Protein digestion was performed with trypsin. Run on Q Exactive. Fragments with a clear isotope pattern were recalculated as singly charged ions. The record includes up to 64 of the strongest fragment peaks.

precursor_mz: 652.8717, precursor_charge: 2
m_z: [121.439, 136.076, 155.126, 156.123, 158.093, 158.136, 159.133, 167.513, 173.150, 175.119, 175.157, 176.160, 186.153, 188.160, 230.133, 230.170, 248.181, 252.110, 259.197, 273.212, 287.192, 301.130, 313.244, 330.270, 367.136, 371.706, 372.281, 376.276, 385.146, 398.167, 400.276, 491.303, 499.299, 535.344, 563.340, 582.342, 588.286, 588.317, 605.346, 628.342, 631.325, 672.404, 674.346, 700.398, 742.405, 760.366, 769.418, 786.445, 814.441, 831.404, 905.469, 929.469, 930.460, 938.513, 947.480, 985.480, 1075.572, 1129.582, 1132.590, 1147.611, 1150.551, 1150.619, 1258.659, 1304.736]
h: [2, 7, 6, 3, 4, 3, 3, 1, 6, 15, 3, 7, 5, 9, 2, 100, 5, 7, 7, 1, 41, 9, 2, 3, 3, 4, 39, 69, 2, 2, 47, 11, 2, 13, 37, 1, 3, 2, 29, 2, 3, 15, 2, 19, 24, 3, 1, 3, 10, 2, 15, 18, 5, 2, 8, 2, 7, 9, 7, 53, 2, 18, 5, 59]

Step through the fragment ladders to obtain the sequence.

Charge 2+ and m/z 652.8717 put the neutral mass of the precursor at 1303.729 Da.

From a start of water plus a proton (19.018), the y ions read from the C-terminal end:
y1 376.276: +357.258 = K(+229.16)
y2 491.303: +115.027 = D
y3 605.346: +114.043 = N
y4 742.405: +137.059 = H
y5 905.469: +163.064 = Y
The last y ion falls 399.27 short of MH+, which corresponds to possibly A + V, or G + L/I, after taking off the terminal +229.16 (order not shown)

From the N-terminus, the b series, with one proton (1.007) as its origin:
b1 287.192: +286.185 = G with the terminal +229.16
b2 400.276: +113.084 = L/I
b3 563.340: +163.064 = Y
b4 700.398: +137.058 = H
b5 814.441: +114.043 = N
b6 929.469: +115.028 = D
From: last b ion; to: whole peptide (MH+ - H2O); difference: 357.26 = K(+229.16)

Result: [+229.1629]-GIYHNDK[+229.1629], 1303.729 Da (calculated). The mass differences alone cannot distinguish L from I.

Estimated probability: 99%
Peak annotations: 136.076 = Y immonium | 230.170 = whole tag | 252.110 = internal-HN | 259.197 = a1 | 287.192 = b1 | 301.130 = internal-YH | 367.136 = internal-HND | 371.706 = y4^2 | 372.281 = a2 | 376.276 = y1 | 400.276 = b2 | 491.303 = y2 | 535.344 = a3 | 563.340 = b3 | 588.317 = y3-NH3 | 605.346 = y3 | 672.404 = a4 | 700.398 = b4 | 742.405 = y4 | 786.445 = a5 | 814.441 = b5 | 905.469 = y5 | 929.469 = b6 | 1304.736 = precursor